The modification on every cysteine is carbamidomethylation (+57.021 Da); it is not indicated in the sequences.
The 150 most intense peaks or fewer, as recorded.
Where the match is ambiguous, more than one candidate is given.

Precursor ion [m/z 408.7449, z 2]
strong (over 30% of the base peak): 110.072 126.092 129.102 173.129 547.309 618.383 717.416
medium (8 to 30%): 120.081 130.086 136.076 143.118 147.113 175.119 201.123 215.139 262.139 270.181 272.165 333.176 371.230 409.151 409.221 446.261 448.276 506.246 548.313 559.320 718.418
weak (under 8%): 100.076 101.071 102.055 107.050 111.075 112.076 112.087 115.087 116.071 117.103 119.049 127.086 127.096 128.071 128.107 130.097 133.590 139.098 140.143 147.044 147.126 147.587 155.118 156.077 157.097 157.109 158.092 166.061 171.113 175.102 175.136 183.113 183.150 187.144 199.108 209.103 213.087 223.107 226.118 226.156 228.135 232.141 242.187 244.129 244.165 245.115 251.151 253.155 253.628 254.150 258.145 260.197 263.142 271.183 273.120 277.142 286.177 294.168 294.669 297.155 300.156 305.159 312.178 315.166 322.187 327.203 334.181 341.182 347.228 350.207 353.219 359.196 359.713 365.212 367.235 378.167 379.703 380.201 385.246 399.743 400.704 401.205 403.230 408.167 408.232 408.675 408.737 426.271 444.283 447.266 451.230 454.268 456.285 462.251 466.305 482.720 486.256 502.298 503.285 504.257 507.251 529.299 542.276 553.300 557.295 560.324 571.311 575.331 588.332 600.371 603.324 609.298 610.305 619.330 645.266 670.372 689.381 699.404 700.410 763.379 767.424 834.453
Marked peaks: imm(K(ac)-NH3) (126.092) | y5 (547.309) | y6 (717.416) | y1-H2O (129.102) | y1 (147.113) | y3 (333.176) | b2 (270.181) | y2 (262.139) | y1-NH3 (130.086) | y4 (446.261) | y6 13C (718.418) | y5 13C (548.313) | b3 (371.230) | imm(K(ac)) (143.118) | y6-H2O (699.404) | y3-H2O (315.166) | K[Acetyl]TL internal (385.246) | b2-NH3 (253.155) | K[Acetyl]TL-H2O internal (367.235) | imm(K(ac)-NH3) 13C (127.096) | b3-H2O (353.219) | y2-H2O (244.129) | TLA internal (286.177) | TLAD internal (401.205) | b2 13C (271.183) | y3 13C (334.181) | K[Acetyl]TLA internal (456.285) | y5-H2O (529.299) | b4-H2O (466.305) | y2 13C (263.142) | y4 13C (447.266) | LAD internal (300.156) | a2 (242.187) | y6-H2O 13C (700.410) | b6 (670.372) | y6-H2O 2+ (350.207) | y2-NH3 (245.115) | prec-H2O 2+ (399.743)
Likeliest peptide: VK[Acetyl]TLADK (prob. 99%)
Molecular formula: C36H65N9O12 | Monoisotopic mass: 815.4753 Da | Error: -0.0 ppm | Matched intensity: 42% | Bond coverage: 6 of 6 | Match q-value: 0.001 | Protein: Serine hydroxymethyltransferase (glyA, O86565) | Taxon: Streptomyces coelicolor | Measured neutral mass: 815.475 Da | Residues the ladder does not order: none

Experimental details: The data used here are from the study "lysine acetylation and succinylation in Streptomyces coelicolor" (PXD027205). The sample is from Streptomyces coelicolor. Proteins were subjected to digestion with trypsin. Instrument: Q Exactive HF-X, HCD.